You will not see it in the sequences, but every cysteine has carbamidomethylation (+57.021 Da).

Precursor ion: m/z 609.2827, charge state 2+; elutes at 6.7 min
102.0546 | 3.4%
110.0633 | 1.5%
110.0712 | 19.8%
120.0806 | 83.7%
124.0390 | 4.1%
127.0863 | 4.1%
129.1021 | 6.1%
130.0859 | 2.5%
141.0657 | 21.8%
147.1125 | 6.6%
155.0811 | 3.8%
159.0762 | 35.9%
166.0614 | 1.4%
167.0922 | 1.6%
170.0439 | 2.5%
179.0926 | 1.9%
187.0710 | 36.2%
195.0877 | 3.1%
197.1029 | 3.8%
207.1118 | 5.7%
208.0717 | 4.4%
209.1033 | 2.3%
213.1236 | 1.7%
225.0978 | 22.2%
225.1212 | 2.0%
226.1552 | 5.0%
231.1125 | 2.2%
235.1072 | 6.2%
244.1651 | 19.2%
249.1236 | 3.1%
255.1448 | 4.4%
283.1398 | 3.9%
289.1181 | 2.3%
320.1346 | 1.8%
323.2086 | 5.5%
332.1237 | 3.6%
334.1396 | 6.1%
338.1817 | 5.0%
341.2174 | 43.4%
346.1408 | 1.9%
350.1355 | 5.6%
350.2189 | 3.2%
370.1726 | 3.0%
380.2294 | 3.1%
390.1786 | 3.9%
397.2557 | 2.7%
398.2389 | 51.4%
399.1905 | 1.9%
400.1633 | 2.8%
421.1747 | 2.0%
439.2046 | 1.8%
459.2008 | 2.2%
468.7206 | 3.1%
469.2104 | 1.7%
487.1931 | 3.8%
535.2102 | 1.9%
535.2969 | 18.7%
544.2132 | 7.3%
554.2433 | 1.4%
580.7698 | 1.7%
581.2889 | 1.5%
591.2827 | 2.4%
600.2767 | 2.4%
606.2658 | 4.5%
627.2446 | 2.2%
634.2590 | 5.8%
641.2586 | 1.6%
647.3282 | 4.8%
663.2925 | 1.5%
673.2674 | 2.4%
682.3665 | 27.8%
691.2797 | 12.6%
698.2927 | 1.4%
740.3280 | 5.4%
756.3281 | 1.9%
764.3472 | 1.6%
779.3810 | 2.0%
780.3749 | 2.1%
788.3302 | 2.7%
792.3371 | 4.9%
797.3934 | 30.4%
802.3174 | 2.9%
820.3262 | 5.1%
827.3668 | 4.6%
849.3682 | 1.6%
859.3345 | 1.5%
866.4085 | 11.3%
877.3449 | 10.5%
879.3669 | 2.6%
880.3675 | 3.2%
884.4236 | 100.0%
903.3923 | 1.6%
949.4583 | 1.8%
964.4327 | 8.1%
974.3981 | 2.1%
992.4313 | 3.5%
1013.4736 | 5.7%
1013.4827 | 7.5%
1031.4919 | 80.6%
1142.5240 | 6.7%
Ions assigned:
102.0546 immonium E
110.0712 immonium H
120.0806 immonium F
127.0863 int GP-CO
129.1021 y1-H2O
130.0859 y1-NH3
147.1125 y1
155.0811 int GP
159.0762 a2
167.0922 int HG-CO
187.0710 b2
195.0877 int HG
207.1118 int FS-CO
226.1552 y2-H2O
235.1072 int FS
244.1651 y2
323.2086 y3-H2O
332.1237 int FSD-H2O
334.1396 b3
341.2174 y3
350.1355 int FSD
380.2294 y4-H2O
398.2389 y4
400.1633 int DFH
421.1747 b4
439.2046 int FHGP
487.1931 int SDFH
535.2969 y5
580.7698 y10^2
600.2767 precursor-H2O^2
682.3665 y6
779.3810 y7-H2O
797.3934 y7
802.3174 b7-H2O
820.3262 b7
859.3345 b8-H2O
866.4085 y8-H2O
877.3449 b8
884.4236 y8
974.3981 b9
1013.4827 y9-H2O
1031.4919 y9
1142.5240 y10-H2O
Leading candidate: GEFSDFHGPPK (confident, 99%)
Theoretical neutral mass: 1216.5513 Da | Error: -0.4 ppm | Explained intensity: 76% | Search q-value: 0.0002 | Precursor neutral mass: 1216.551 Da

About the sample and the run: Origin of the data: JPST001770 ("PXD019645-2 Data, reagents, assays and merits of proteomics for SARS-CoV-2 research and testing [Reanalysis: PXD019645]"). Proteolysis was carried out with trypsin. Data acquired on Orbitrap Fusion Lumos.